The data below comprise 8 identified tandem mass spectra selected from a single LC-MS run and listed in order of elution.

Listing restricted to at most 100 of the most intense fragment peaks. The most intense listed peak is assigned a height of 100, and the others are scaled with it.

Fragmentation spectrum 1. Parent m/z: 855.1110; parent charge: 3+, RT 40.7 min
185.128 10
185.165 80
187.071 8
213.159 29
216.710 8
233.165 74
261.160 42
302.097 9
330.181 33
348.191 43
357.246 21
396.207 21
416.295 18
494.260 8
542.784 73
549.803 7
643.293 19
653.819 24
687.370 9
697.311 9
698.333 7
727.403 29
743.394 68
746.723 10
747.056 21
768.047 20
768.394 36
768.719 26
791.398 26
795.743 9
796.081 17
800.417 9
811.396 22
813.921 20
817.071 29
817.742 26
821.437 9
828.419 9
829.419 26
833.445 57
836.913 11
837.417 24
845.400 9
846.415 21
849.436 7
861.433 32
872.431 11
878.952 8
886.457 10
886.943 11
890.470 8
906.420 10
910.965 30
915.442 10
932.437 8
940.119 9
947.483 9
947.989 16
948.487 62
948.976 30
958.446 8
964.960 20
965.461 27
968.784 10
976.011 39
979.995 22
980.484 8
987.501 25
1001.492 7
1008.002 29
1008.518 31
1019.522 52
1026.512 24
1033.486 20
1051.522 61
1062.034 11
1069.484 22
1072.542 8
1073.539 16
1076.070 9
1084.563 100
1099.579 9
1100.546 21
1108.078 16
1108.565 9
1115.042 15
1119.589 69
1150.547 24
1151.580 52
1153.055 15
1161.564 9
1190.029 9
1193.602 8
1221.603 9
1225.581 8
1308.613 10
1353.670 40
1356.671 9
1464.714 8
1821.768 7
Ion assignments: 791.398 -> y7, 396.207 -> y7++, 890.470 -> y8, 1019.522 -> y9, 1464.714 -> y13, 861.433 -> y15++, 910.965 -> y16++, 1008.002 -> y18++, 1051.522 -> y19++, 1108.078 -> y20++, 1151.580 -> y21++, 261.160 -> b2, 348.191 -> b3, 549.803 -> b10++, 836.913 -> b15++, 886.457 -> b16++, 1008.518 -> b18++, 727.403 -> y7-CH4SO, 1001.492 -> y9-H2O, 976.011 -> y18-CH4SO++, 1076.070 -> y20-CH4SO++, 330.181 -> b3-H2O, 828.419 -> b15-NH3++, 233.165 -> a2, 833.445 -> prec-CH4SO+++, 837.417 -> b15++ isotope
Candidate peptides:
1. IFSLSGHVTRPGQYEVPM[+15.9949]GTTLR via the M+1 peak - 99%
Formula: C113H180N32O34S
Explained intensity: 34%
Protein match: NADH-quinone oxidoreductase subunit F (nuoF, Q0RRW3)
Stretches of unproven order: I1-F2, G6-H7, T9-R10, P11-Y14, P17-M18, G19-R23

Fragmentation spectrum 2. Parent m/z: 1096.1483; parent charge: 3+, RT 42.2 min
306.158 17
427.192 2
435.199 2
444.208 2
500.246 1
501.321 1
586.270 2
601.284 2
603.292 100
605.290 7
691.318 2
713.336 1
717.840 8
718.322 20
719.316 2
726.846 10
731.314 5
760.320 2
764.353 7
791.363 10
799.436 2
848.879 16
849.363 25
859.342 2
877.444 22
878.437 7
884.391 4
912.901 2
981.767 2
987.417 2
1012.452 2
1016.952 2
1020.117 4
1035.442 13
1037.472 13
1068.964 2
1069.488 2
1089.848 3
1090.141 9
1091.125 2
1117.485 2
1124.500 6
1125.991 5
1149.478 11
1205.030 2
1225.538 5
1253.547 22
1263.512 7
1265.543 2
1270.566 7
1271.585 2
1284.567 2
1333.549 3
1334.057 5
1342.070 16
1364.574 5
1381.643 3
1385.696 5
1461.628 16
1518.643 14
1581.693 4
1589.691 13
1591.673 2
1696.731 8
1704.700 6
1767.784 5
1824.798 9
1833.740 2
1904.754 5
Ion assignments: 306.158 -> y2, 435.199 -> y3, 603.292 -> y5, 718.322 -> y6, 849.363 -> y7, 1035.442 -> y8, 1149.478 -> y9, 1263.512 -> y10, 1364.574 -> y11, 1461.628 -> y12, 731.314 -> y12++, 1518.643 -> y13, 1589.691 -> y14, 1704.700 -> y15, 1833.740 -> y16, 1904.754 -> y17, 1016.952 -> y18++, 500.246 -> b4, 601.284 -> b5, 764.353 -> b6, 877.444 -> b7, 1037.472 -> b8, 1124.500 -> b9, 1253.547 -> b10, 1381.643 -> b11, 691.318 -> b11++, 726.846 -> b12++, 1581.693 -> b13, 791.363 -> b13++, 1696.731 -> b14, 848.879 -> b14++, 1767.784 -> b15, 884.391 -> b15++, 1824.798 -> b16, 912.901 -> b16++, 1068.964 -> b19++, 1125.991 -> b20++, 1284.567 -> b22++, 1342.070 -> b23++, 586.270 -> y5-NH3, 1334.057 -> y23-H2O++, 717.840 -> b12-H2O++, 1117.485 -> b20-NH3++, 1333.549 -> b23-NH3++, 1090.141 -> prec-NH3+++, 427.192 -> int. PTNN, 444.208 -> int. KAED
Candidate peptides:
1. VEDRTYIC[+57.0215]SEKAEDAGPTNNWMDPAEMR via the M+1 peak - 99%
Formula: C136H209N39O50S3
Explained intensity: 87%
Protein match: Phosphoenolpyruvate carboxykinase [GTP] (pckG, Q0RCJ7)
Stretches of unproven order: V1-R4, P24-A25, M27-R28

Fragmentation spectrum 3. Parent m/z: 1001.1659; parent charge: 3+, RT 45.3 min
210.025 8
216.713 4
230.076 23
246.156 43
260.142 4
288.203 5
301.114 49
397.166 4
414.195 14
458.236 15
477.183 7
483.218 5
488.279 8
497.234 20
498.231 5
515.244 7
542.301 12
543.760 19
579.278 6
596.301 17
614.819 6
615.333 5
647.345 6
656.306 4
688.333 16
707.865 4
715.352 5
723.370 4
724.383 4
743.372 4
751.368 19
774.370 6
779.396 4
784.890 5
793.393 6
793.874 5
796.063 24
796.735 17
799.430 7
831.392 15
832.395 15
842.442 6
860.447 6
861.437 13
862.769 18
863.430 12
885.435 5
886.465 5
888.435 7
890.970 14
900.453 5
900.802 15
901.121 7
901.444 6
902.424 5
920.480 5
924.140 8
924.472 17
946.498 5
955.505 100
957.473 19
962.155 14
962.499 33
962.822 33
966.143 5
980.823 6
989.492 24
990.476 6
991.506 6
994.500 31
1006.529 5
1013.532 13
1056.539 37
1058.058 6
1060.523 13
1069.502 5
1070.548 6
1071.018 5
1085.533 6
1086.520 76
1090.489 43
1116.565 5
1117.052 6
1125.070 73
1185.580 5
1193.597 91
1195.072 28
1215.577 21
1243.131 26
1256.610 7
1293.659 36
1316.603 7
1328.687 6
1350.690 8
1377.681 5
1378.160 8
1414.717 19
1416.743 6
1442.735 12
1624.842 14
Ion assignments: 246.156 -> y2, 488.279 -> y4, 860.447 -> y8, 989.492 -> y9, 1060.523 -> y10, 1414.717 -> y14, 707.865 -> y14++, 1624.842 -> y16, 890.970 -> y17++, 955.505 -> y18++, 1056.539 -> y20++, 1125.070 -> y21++, 1193.597 -> y22++, 1243.131 -> y23++, 1293.659 -> y24++, 924.140 -> y26+++, 1442.735 -> y27++, 962.155 -> y27+++, 230.076 -> b2, 301.114 -> b3, 414.195 -> b4, 515.244 -> b5, 751.368 -> b7, 888.435 -> b8, 1090.489 -> b10, 688.333 -> b12++, 793.393 -> b14++, 1256.610 -> b24++, 1377.681 -> b26++, 842.442 -> y8-H2O, 946.498 -> y18-H2O++, 1116.565 -> y21-NH3++, 397.166 -> b4-NH3, 497.234 -> b5-H2O, 596.301 -> b6-H2O, 957.473 -> b9-H2O, 784.890 -> b14-NH3++, 861.437 -> b16-H2O++, 994.500 -> prec-H2O+++, 477.183 -> int. HHSD, 498.231 -> int. DERP, 924.472 -> y26+++ isotope
Candidate peptides:
1. DNALTVHHSDERPLPGSLAETAAEIEAR via the M+2 peak - 99%
Formula: C126H203N39O46
Explained intensity: 60%
Protein match: Short chain dehydrogenase/reductase (FRAAL3042, Q0RLB9)
Stretches of unproven order: S9-D10, P13-L14, P15-L18, T21-E24, I25-E26, A27-R28

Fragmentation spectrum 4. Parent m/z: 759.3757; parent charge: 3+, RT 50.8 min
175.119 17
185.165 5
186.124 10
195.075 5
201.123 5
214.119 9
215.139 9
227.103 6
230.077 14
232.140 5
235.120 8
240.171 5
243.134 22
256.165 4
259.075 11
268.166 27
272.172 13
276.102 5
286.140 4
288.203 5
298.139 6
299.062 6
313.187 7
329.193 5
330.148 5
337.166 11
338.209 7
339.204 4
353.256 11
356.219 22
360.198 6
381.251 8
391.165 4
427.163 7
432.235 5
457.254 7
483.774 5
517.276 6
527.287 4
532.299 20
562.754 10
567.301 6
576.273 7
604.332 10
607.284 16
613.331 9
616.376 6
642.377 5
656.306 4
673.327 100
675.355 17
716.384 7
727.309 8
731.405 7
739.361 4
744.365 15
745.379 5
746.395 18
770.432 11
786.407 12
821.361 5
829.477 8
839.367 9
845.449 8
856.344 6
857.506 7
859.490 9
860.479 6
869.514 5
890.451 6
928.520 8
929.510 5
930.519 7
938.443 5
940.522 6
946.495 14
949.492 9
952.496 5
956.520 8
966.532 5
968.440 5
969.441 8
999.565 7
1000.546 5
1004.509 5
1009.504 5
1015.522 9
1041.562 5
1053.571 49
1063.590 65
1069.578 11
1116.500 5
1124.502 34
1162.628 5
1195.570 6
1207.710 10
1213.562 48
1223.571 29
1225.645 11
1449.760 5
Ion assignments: 175.119 -> y1, 232.140 -> y2, 576.273 -> y6, 673.327 -> y7, 337.166 -> y7++, 786.407 -> y8, 956.520 -> y10, 1053.571 -> y11, 527.287 -> y11++, 839.367 -> b8, 938.443 -> b9, 1124.502 -> b11, 562.754 -> b11++, 1223.571 -> b12, 656.306 -> y7-NH3, 821.361 -> b8-H2O, 1195.570 -> a12, 268.166 -> int. PGL, 286.140 -> int. VAD, 339.204 -> int. IPGA, 381.251 -> int. PGLI
Candidate peptides:
1. AGDHPPYTVADVPGLIPGASEGR - 90%
Formula: C100H154N28O33
Precursor mass error: -7.9 ppm
Explained intensity: 33%
Protein match: GTPase Obg (obg, Q0RPF6)
Stretches of unproven order: A1-T8, A10-D11, G14-L15, G18-E21

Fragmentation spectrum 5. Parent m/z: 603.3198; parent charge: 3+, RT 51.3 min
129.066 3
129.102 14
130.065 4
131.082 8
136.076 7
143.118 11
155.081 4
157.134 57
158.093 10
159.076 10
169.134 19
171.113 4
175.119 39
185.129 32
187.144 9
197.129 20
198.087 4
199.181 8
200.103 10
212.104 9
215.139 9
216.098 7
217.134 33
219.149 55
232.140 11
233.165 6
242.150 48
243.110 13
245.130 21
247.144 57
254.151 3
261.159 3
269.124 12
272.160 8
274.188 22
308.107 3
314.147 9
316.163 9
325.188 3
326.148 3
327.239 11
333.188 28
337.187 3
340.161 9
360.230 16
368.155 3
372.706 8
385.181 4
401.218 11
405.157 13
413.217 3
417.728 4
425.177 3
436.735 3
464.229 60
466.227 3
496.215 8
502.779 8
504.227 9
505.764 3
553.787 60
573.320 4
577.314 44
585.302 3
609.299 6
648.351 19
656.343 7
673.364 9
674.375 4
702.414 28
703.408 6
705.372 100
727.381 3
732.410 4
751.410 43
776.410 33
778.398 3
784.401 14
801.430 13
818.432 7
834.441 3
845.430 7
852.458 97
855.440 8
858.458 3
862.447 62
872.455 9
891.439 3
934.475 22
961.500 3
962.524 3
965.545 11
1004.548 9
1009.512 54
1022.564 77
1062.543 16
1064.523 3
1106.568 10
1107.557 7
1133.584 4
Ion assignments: 175.119 -> y1, 232.140 -> y2, 333.188 -> y3, 464.229 -> y4, 577.314 -> y5, 648.351 -> y6, 705.372 -> y7, 776.410 -> y8, 934.475 -> y10, 1062.543 -> y12, 1133.584 -> y13, 247.144 -> b2, 360.230 -> b3, 673.364 -> b7, 801.430 -> b9, 158.093 -> y1-NH3, 316.163 -> y3-NH3, 845.430 -> y9-H2O, 585.302 -> b6-NH3, 656.343 -> b7-NH3, 727.381 -> b8-NH3, 784.401 -> b9-NH3, 855.440 -> b10-NH3, 219.149 -> a2, 198.087 -> int. SAG-H2O, 200.103 -> int. AAG, 216.098 -> int. SAG, 242.150 -> int. LAG, 243.110 -> int. AGN, 314.147 -> int. AGNA
Candidate peptides:
1. VFLAGNAAGAASAGALMTGR via the M+2 peak - 99%
Formula: C77H128N24O24S
Explained intensity: 41%
Protein match: Glycosyl transferase (FRAAL6263, Q0RCD9)
Stretches of unproven order: V1-F2, A4-A7, A11-S12

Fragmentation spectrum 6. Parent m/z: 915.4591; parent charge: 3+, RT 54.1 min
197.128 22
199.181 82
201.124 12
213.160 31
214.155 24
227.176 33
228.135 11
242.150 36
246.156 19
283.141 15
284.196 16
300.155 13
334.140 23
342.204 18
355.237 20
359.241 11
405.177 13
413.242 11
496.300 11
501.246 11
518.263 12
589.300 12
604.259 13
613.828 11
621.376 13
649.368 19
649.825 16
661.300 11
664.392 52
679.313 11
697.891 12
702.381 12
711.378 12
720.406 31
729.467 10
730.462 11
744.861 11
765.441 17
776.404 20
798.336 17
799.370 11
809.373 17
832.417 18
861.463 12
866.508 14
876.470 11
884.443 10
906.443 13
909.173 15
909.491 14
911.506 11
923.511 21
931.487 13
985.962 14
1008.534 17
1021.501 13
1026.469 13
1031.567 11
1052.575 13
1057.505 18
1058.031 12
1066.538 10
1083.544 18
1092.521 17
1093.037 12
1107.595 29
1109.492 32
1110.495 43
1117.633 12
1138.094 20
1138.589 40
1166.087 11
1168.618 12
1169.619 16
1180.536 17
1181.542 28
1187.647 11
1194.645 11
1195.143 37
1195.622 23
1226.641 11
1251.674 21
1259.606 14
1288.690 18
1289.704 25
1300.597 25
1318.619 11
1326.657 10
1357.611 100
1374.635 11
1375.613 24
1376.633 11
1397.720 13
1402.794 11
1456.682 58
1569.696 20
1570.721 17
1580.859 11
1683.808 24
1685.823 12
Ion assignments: 246.156 -> y2, 359.241 -> y3, 496.300 -> y4, 664.392 -> y6, 765.441 -> y7, 923.511 -> y9, 1083.544 -> y10, 1300.597 -> y12, 1357.611 -> y13, 679.313 -> y13++, 1456.682 -> y14, 1683.808 -> y16, 985.962 -> y19++, 1021.501 -> y20++, 1092.521 -> y22++, 227.176 -> b2, 284.196 -> b3, 413.242 -> b4, 702.381 -> b7, 199.181 -> a2, 300.155 -> int. IGE, 334.140 -> int. GEF, 405.177 -> int. GEFA
Candidate peptides:
1. LIGEFAAAGMVNIVGGC[+57.0215]C[+57.0215]GTTPAHIAR via the M+1 peak - 99%
Formula: C117H191N35O35S3
Explained intensity: 32%
Protein match: Methionine synthase (metH, Q0RU92)
Stretches of unproven order: G9-V11, N12-I13, G16-C17, G19-T20, P22-A23, A26-R27

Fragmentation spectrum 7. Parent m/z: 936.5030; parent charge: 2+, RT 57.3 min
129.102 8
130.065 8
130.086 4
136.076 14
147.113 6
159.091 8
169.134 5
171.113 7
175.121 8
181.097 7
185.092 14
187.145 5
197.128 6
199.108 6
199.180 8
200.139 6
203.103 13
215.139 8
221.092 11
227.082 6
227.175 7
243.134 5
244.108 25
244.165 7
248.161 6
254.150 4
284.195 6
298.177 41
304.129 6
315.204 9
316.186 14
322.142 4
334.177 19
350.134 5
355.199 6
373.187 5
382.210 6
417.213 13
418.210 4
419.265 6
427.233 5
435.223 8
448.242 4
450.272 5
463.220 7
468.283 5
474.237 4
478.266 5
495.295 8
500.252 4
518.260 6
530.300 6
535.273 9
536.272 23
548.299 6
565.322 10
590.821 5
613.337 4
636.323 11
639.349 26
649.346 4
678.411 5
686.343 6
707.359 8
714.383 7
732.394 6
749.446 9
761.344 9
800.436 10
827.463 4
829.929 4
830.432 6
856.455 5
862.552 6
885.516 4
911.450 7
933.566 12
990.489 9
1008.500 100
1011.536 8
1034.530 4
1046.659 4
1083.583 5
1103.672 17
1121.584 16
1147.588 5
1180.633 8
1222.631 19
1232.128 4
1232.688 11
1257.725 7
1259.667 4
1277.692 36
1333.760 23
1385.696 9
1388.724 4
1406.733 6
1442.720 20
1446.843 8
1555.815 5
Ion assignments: 147.113 -> y1, 248.161 -> y2, 448.242 -> y4, 535.273 -> y5, 636.323 -> y6, 707.359 -> y7, 911.450 -> y9, 1008.500 -> y10, 1121.584 -> y11, 1222.631 -> y12, 1385.696 -> y13, 1442.720 -> y14, 1555.815 -> y15, 203.103 -> b2, 316.186 -> b3, 129.102 -> y1-H2O, 130.086 -> y1-NH3, 990.489 -> y10-H2O, 185.092 -> b2-H2O, 298.177 -> b3-H2O, 468.283 -> b5-H2O, 732.394 -> b7-H2O, 284.195 -> int. ILG, 304.129 -> int. GYT-H2O, 322.142 -> int. GYT, 334.177 -> int. LGY, 373.187 -> int. PGFA, 435.223 -> int. LGYT, 474.237 -> int. PGFAT, 136.076 -> imm. Y, 536.272 -> y5 isotope
Candidate peptides:
1. TTILGYTLPGFATSAETK via the M+1 peak - 90%
Formula: C85H135N19O28
Explained intensity: 44%
Protein match: Glutamine-dependent NAD(+) synthetase (nadE, Q0RKR0)
Stretches of unproven order: G10-F11, A15-E16

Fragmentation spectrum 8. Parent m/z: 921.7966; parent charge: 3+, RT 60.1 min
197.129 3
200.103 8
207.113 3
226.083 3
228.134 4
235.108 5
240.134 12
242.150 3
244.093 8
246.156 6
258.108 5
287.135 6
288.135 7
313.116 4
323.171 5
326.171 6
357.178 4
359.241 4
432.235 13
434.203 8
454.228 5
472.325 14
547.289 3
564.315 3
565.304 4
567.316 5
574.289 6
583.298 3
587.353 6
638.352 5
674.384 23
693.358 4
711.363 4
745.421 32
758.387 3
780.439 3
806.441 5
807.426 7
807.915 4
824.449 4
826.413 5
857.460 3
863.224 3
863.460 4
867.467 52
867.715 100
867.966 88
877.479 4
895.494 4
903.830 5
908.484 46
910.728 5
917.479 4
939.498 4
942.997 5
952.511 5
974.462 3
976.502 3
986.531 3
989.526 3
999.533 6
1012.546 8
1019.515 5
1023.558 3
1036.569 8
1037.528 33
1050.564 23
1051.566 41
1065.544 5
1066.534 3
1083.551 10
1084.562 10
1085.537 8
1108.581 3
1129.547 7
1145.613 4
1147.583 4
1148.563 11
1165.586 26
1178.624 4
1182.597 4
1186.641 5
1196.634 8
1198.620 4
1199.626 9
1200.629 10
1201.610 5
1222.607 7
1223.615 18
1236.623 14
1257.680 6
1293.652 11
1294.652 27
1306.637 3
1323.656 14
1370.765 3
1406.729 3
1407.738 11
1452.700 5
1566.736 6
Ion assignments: 246.156 -> y2, 359.241 -> y3, 472.325 -> y4, 587.353 -> y5, 674.384 -> y6, 745.421 -> y7, 908.484 -> y8, 1037.528 -> y9, 1165.586 -> y10, 1236.623 -> y11, 1323.656 -> y12, 1452.700 -> y13, 1566.736 -> y14, 711.363 -> b6, 824.449 -> b7, 895.494 -> b8, 952.511 -> b9, 1083.551 -> b10, 1196.634 -> b11, 1019.515 -> y9-H2O, 1147.583 -> y10-H2O, 1148.563 -> y10-NH3, 574.289 -> y10-H2O++, 1306.637 -> y12-NH3, 240.134 -> b2-H2O, 565.304 -> b5-H2O, 693.358 -> b6-H2O, 806.441 -> b7-H2O, 807.426 -> b7-NH3, 877.479 -> b8-H2O, 1065.544 -> b10-H2O, 1066.534 -> b10-NH3, 1178.624 -> b11-H2O, 1293.652 -> b12-NH3, 242.150 -> int. LAG, 287.135 -> int. SAQ, 326.171 -> int. PLD, 357.178 -> int. LDQ, 454.228 -> int. PLDQ, 567.316 -> int. PLDQL, 638.352 -> int. PLDQLA, 1084.562 -> b10 isotope, 1294.652 -> b12-NH3 isotope
Candidate peptides:
1. EKPLDQLAGMINESAQEYASDLLAR via the M+1 peak - 99%
Formula: C118H192N32O42S
Explained intensity: 42%
Protein match: Band 7 domain-containing protein (FRAAL0512, Q0RTB4)
Stretches of unproven order: E1-Q6, A24-R25

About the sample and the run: The sample material stems from Frankia alni ACN14a. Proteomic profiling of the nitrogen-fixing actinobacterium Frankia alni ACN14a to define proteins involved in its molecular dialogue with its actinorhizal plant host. Conditions of this sample: strain: ACN14a. Digest: trypsin. Spectrometer: Q Exactive.